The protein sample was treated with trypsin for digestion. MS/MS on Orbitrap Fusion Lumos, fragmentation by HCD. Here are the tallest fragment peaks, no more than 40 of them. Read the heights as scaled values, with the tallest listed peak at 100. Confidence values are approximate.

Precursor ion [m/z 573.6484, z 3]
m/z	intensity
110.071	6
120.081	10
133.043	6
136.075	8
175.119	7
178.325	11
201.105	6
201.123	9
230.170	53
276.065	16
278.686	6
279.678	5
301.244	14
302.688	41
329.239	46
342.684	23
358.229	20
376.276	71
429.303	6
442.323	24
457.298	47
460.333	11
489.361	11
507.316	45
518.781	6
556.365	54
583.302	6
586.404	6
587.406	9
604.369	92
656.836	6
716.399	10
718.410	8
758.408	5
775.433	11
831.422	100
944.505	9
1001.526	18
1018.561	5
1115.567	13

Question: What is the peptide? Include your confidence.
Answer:
1) (+229.16)-QVVC(+57.02)DLGNPMK(+229.16) | 99%

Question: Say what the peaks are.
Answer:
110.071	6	unknown
120.081	10	unknown
133.043	6	immonium C(cam)
136.075	8	unknown
175.119	7	unknown
178.325	11	unknown
201.105	6	unknown
201.123	9	unknown
230.170	53	cleaved tag
276.065	16	int(C(+57.02)D)
278.686	6	unknown
279.678	5	unknown
301.244	14	unknown
302.688	41	y(3)++
329.239	46	unknown
342.684	23	unknown
358.229	20	b(1)
376.276	71	y(1)
429.303	6	a(2)
442.323	24	unknown
457.298	47	b(2)
460.333	11	unknown
489.361	11	unknown
507.316	45	y(2)
518.781	6	unknown
556.365	54	b(3)
583.302	6	unknown
586.404	6	unknown
587.406	9	unknown
604.369	92	y(3)
656.836	6	unknown
716.399	10	b(4)
718.410	8	y(4)
758.408	5	y(5)-NH3
775.433	11	y(5)
831.422	100	b(5)
944.505	9	b(6)
1001.526	18	b(7)
1018.561	5	unknown
1115.567	13	b(8)